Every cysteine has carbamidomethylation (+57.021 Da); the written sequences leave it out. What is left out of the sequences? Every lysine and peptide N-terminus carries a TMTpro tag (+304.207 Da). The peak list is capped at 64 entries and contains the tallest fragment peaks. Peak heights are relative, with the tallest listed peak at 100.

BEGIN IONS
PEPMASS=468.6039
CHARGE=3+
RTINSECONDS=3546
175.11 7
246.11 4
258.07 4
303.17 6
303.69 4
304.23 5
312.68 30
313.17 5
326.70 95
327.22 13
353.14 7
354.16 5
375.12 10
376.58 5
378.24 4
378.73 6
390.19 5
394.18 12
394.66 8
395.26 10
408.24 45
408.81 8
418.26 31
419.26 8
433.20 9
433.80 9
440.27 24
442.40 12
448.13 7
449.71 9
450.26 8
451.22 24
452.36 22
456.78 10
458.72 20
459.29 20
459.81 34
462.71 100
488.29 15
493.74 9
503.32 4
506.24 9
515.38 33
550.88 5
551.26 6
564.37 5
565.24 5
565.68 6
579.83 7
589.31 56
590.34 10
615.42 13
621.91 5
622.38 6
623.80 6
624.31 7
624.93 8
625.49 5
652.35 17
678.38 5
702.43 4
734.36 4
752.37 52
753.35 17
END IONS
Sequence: LPHYTLAER
Conf.: 0.99
Other contenders: none
PTMs: only the fixed ones | Theoretical neutral mass: 1402.7893 Da | Precursor error: +0.4 ppm | Intensity explained: 58% | Backbone bonds with an ion: 7 of 8 | Measured neutral mass: 1402.790 Da
Interpreted peaks:
175.11 → y1
375.12 → y3
488.29 → y4
589.31 → y5
752.37 → y6
493.74 → y8(2+)
418.26 → b1
652.35 → b3
326.70 → b3(2+)
408.24 → b4(2+)
458.72 → b5(2+)
550.88 → b7(2+)
615.42 → b8(2+)
449.71 → b5-H2O(2+)
506.24 → b6-H2O(2+)
515.38 → b2 or b6(2+)
462.71 → prec-H2O(3+)
419.26 → b1 M+1
590.34 → y5 M+1
753.35 → y6 M+1

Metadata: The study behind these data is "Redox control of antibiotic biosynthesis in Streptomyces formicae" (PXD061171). organism=Streptomyces formicae. Digestion was done with trypsin. MS2 spectra: CID, acquired on Orbitrap Eclipse. Expect fragment mass errors of up to 0.5 m/z.